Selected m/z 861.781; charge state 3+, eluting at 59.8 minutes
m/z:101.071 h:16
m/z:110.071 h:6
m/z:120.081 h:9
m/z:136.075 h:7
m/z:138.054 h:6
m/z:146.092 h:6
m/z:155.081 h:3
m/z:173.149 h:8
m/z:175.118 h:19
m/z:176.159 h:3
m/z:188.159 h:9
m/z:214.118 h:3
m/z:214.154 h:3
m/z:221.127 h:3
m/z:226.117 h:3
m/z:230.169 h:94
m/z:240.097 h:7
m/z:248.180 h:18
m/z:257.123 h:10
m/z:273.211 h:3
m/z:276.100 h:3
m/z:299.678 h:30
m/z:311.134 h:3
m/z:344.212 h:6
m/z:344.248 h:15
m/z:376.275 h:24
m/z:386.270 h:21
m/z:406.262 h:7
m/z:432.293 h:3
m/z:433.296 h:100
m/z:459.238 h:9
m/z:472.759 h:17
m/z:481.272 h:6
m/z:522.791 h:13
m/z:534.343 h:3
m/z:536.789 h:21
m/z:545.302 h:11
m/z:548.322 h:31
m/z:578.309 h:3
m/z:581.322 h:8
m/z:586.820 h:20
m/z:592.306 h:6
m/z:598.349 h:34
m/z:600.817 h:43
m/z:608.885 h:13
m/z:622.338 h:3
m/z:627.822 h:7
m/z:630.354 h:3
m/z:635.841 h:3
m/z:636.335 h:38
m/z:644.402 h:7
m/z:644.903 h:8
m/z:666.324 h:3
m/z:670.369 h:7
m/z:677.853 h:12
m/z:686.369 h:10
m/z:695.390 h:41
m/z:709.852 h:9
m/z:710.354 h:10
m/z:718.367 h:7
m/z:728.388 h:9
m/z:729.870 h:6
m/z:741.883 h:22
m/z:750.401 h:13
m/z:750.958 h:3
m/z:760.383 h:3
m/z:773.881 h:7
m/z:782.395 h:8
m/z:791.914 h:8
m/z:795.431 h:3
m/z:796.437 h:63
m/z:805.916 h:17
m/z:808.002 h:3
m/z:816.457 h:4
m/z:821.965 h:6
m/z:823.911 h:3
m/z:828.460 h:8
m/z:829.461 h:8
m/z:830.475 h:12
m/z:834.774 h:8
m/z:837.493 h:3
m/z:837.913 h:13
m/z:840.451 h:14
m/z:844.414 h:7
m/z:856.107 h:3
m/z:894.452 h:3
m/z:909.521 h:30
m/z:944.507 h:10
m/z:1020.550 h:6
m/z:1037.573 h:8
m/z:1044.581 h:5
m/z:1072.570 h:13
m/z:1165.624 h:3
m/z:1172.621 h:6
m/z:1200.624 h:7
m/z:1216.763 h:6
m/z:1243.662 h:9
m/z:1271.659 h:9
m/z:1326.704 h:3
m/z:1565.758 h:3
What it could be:
* (+229.16)-RPDFAQQQAM(+15.99)QQLTFDGK(+229.16), probability 99%
Modified residues: a TMT 6/10/11-plex tag on the N-terminus, oxidation on M10 and a TMT 6/10/11-plex tag on K18; Calculated mass: 2582.3317 Da; Intensity explained: 64%; Bond coverage: 15 of 17; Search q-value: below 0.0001; From protein: pre-mRNA 3' end processing protein WDR33 (Wdr33, Q8K4P0); Protein positions: 29-46; Neutral mass: 2582.321 Da
Fragment annotation:
| m/z | ion |
|---|---|
| 376.275 | y1 |
| 433.296 | y2 |
| 548.322 | y3 |
| 695.390 | y4 |
| 796.437 | y5 |
| 909.521 | y6 |
| 1037.573 | y7 |
| 386.270 | b1 |
| 598.349 | b3 |
| 299.678 | b3^2+ |
| 816.457 | b5 |
| 944.507 | b6 |
| 472.759 | b6^2+ |
| 1072.570 | b7 |
| 536.789 | b7^2+ |
| 1200.624 | b8 |
| 600.817 | b8^2+ |
| 1271.659 | b9 |
| 636.335 | b9^2+ |
| 709.852 | b10^2+ |
| 773.881 | b11^2+ |
| 837.913 | b12^2+ |
| 894.452 | b13^2+ |
| 1020.550 | y7-17 |
| 581.322 | b3-17 |
| 728.388 | b4-17 |
| 592.306 | b8-17^2+ |
| 627.822 | b9-17^2+ |
| 1044.581 | a7 |
| 1243.662 | a9 |
| 840.451 | precursor-64^3+ |
| 856.107 | precursor-17^3+ |
| 257.123 | internal QQ |
| 276.100 | internal M(+15.99)Q |
| 101.071 | imm. Q |
| 120.081 | imm. F |
| 230.169 | cleaved tag |
| 710.354 | b10^2+ isotope |

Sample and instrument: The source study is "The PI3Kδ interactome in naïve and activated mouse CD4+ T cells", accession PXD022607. Sample source (organism): Mus musculus. Sample details: material: CD4+ T cell blasts; extract: streptavidin affinity purification; mixed: p110δ-AviTag vs control pull-down, unstimulated vs TCR-stimulated. For digestion, trypsin was used. The measurements used Q Exactive Plus as the mass spectrometer and HCD for fragmentation.